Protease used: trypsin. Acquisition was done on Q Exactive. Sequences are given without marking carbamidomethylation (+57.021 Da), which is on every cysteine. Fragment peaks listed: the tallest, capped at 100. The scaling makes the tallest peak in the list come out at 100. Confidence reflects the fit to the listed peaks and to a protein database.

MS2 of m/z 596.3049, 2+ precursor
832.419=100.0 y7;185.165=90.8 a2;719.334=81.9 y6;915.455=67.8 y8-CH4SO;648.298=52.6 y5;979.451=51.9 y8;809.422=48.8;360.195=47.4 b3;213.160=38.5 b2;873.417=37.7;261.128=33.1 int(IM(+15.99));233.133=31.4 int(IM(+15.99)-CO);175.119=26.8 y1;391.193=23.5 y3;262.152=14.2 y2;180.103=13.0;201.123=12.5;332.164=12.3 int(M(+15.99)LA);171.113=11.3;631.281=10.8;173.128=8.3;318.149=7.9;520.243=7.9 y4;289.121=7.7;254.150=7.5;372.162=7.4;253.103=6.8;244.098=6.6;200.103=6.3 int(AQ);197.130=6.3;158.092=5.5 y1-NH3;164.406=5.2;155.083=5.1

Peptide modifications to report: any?
Yes. To report: oxidation on M3.

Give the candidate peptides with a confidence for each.
#1 VIM(+15.99)LAQEESR (near certain)

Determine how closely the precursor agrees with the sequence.
Since the calculated m/z is 596.3055, the error works out to -1.1 ppm.

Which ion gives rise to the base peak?
The ion at m/z 832.419 is y7, corresponding to the last 7 residues (LAQEESR), charge 1+.